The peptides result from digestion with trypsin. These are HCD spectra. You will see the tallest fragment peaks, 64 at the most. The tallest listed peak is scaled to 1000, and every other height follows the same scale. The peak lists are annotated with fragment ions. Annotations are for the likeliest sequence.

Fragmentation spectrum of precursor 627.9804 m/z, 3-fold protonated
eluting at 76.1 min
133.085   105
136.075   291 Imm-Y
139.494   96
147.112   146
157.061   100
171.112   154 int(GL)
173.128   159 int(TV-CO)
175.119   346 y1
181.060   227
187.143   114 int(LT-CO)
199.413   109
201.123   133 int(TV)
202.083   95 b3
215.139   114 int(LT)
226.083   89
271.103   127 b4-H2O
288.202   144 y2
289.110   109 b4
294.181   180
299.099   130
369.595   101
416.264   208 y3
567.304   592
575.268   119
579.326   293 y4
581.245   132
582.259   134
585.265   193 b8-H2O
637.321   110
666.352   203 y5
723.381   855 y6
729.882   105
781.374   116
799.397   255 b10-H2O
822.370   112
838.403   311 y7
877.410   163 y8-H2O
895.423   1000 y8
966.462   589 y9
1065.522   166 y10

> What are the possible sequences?
* GGSSGSGLLTVAGDGSYQLR - 99%

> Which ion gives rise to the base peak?
The peak at m/z 895.423 is the ion y8, which here means the last 8 residues (GDGSYQLR), charge 1+.